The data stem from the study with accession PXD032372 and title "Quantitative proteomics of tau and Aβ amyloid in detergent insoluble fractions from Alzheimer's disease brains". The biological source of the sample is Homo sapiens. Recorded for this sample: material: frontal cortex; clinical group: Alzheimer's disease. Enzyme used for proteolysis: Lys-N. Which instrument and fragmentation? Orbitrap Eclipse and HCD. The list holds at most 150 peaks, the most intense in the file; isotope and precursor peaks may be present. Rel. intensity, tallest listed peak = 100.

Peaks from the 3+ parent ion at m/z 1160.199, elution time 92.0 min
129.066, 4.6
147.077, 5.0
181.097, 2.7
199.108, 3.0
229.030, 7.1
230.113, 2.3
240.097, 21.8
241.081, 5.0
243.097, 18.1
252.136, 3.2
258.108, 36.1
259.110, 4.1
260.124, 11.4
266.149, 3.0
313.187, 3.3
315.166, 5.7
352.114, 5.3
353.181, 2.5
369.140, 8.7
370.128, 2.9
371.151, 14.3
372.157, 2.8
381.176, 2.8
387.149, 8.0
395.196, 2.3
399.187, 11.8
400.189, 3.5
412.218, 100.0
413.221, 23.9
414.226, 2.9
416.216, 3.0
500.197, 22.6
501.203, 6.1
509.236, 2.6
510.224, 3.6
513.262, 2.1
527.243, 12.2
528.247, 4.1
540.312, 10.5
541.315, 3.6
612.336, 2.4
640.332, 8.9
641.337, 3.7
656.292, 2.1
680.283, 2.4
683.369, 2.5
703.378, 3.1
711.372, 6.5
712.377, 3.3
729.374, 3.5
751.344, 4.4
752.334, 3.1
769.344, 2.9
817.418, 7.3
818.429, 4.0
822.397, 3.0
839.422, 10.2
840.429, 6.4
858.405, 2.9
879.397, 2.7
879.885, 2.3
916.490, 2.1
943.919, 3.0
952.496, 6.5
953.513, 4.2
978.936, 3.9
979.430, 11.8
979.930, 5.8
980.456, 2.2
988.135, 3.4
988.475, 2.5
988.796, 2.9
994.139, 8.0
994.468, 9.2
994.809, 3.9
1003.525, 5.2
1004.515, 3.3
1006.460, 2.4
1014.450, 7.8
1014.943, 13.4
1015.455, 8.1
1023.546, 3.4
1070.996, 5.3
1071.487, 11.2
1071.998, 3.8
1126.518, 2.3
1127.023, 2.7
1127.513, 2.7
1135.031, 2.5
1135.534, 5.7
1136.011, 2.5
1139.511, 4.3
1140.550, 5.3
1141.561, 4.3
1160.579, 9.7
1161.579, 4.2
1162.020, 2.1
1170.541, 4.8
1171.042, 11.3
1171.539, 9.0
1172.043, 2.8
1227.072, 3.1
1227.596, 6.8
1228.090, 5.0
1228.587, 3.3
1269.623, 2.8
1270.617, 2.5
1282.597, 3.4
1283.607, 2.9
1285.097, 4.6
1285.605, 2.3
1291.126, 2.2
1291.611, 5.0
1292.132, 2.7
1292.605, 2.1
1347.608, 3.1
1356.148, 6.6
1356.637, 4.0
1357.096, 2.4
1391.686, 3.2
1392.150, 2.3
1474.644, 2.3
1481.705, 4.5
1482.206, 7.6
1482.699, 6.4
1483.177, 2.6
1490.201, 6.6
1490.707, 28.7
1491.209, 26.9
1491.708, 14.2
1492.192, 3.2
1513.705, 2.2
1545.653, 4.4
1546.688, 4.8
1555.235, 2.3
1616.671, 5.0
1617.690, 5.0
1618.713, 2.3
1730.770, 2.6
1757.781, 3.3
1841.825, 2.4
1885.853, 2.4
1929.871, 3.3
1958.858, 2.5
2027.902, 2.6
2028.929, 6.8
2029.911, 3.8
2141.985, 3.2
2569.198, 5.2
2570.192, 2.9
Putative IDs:
1. (+42.01)-AEQEPTAEQLAQIAAENEEDEHSVNYKPPAQ (prob. 99%)
Modified residues: acetylation on the N-terminus; Molecular formula: C147H224N40O58; Calculated monoisotopic mass: 3477.5808 Da; Bonds covered: 22 of 30; Source protein: Rho GDP-dissociation inhibitor 1 (ARHGDIA, P52565); Residues: 2-32; Species: Homo sapiens; Neutral mass: 3477.575 Da
Ions assigned:
- 412.218: y4
- 413.221: y4 M+1
- 500.197: b4
- 243.097: b2
- 371.151: b3
- 1014.943: y18 2+ M+1
- 527.243: internal PTAEQ
- 399.187: internal EPTA
- 1171.042: y21 2+ M+1
- 540.312: y5
- 1171.539: y21 2+ M+2
- 640.332: internal PTAEQL
- 369.140: internal EQE-H2O
- 387.149: internal EQE
- 1014.450: y18 2+
- 1482.206: y27-NH3 2+ M+1
- 817.418: y7
- 1490.201: y27 2+
- 1482.699: y27-NH3 2+ M+2
- 501.203: b4 M+1
- 1135.534: y20 2+ M+1
- 315.166: y3
- 1070.996: y19 2+
- 1003.525: y9
- 147.077: y1
- 1170.541: y21 2+
- 129.066: y1-H2O
- 1481.705: y27-NH3 2+
- 1139.511: b10
- 528.247: internal PTAEQ M+1
- 978.936: y17 2+
- 641.337: internal PTAEQL M+1
- 541.315: y5 M+1
- 400.189: internal EPTA M+1
- 1282.597: y23-NH3 2+
- 313.187: internal QLA
- 703.378: y6
- 1227.072: y22 2+
- 266.149: internal PPA
- 414.226: y4 M+2
- 769.344: b7
- 372.157: b3 M+1
- 1269.623: y11
- 1172.043: y21 2+ M+3
- 1127.023: y20-NH3 2+ M+1
- 2027.902: y18
- 1270.617: y11 M+1
- 1135.031: y20 2+
- 680.283: b6-H2O
- 1885.853: y16
- 395.196: y4-NH3
- 1126.518: y20-NH3 2+
- 1513.705: y13
- 1291.126: y23 2+
- 916.490: y8
- 1162.020: y21-NH3 2+